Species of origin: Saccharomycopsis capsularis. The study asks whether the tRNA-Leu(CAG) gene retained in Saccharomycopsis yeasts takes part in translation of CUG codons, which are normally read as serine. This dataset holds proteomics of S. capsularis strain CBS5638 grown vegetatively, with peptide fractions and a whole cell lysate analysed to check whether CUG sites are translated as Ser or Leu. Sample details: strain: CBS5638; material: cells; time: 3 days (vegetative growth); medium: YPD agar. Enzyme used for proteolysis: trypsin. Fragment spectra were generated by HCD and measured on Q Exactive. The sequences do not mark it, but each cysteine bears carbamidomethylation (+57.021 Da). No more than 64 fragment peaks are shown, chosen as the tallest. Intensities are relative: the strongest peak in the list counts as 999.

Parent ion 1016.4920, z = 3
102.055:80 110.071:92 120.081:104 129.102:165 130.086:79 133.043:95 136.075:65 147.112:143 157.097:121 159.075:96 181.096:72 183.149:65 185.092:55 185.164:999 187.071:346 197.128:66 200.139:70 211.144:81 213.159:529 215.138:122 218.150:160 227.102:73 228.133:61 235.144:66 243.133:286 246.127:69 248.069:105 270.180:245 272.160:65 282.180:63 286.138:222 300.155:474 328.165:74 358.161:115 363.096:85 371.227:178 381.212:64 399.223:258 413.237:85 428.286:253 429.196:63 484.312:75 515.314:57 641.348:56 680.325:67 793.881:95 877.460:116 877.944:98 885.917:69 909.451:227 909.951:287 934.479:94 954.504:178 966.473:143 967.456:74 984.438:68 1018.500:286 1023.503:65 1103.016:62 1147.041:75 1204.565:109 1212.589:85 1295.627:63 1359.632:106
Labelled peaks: {"y1 +K": 147.112, "y2 +A": 218.150, "y4 +PL": 428.286, "y5 +S": 515.314, "y9": 1018.500, "y11 +GH": 1212.589, "y12 +F": 1359.632, "y12(2+)": 680.325, "y16(2+)": 909.451, "y17(2+) +N": 966.473, "y19(2+) +CI": 1103.016, "b2 +LV": 213.159, "b3 +G": 270.180, "b4 +E": 399.223, "b6 +LE": 641.348, "y1-18": 129.102, "y1-17": 130.086, "y2-18": 200.139, "y9-64": 954.504, "y17-64(2+)": 934.479, "b4-18": 381.212, "a2": 185.164, "a4": 371.227, "internal VG": 157.097, "internal GE-28": 159.075, "internal PL-28": 183.149, "internal SP": 185.092, "internal GE": 187.071, "internal PL": 211.144, "internal EL-28": 215.138, "internal IN": 228.133, "internal EL": 243.133, "internal SC": 248.069, "internal PLA": 282.180, "internal VGE": 286.138, "internal GEL": 300.155, "internal LED": 358.161, "internal DSC": 363.096, "internal GELE": 429.196, "imm E": 102.055, "imm H": 110.071, "imm F": 120.081, "imm C(cam)": 133.043, "y16(2+) M+1": 909.951}
Peptide candidates:
  LVGELEDSCINPTFIFGHPQMM[Oxidation]SPLAK (0.50)
  LVGELEDSCINPTFIFGHPQM[Oxidation]MSPLAK (0.50)
Protein: Lysine--tRNA ligase (DASC09_045030, A0AAV5QQV0)
Observed mass: 3046.454 Da